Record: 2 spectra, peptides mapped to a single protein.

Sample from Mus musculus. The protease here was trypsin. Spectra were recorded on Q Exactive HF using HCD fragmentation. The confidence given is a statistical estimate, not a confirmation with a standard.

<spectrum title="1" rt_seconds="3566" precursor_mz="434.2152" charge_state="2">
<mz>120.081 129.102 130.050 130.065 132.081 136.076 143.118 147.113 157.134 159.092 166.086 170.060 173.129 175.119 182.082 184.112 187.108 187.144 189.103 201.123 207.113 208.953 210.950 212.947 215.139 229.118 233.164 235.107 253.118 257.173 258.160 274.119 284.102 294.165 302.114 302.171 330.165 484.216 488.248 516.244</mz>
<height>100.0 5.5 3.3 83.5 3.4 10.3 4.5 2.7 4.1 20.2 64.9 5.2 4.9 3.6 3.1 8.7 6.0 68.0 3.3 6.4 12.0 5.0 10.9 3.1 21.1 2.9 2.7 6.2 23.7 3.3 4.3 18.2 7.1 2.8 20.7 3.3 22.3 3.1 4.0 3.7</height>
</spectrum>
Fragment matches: 120.081 (imm F), 159.092 (imm W), 166.086 (y1), 187.108 (VS internal), 187.144 (a2), 201.123 (ID-CO internal), 215.139 (b2), 229.118 (ID internal), 235.107 (y2-H2O), 253.118 (y2), 274.119 (DW-CO internal), 302.114 (DW internal), 302.171 (a3), 330.165 (b3), 488.248 (a4), 516.244 (b4)
Leading candidate: TIDWVSF (prob. 98%)

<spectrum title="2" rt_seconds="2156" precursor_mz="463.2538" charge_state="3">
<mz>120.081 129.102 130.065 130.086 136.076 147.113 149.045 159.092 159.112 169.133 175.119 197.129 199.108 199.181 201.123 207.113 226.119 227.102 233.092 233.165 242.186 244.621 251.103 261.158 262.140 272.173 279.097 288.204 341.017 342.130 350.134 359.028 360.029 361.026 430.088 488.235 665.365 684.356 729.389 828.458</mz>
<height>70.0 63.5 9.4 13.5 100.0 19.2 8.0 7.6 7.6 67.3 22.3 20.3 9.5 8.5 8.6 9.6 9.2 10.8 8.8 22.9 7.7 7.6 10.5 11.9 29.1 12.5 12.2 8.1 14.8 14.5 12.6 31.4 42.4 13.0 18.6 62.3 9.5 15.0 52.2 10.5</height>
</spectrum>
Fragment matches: 129.102 (y1-H2O), 130.086 (y1-NH3), 136.076 (imm Y), 147.113 (y1), 244.621 (y4²⁺), 251.103 (a2), 262.140 (y2), 279.097 (b2), 342.130 (PED internal), 350.134 (b3), 488.235 (y4), 684.356 (y6)
Leading candidate: YN[+0.9840]ALKIPVPEDK (prob. 98%)

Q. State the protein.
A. ATP synthase peripheral stalk subunit d, mitochondrial (Atp5pd, Q9DCX2).

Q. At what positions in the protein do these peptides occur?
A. TIDWVSF (10-16), YNALKIPVPEDK (74-85).

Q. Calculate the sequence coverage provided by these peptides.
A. Of the 161 residues in the protein, the peptides cover 19, or 12%.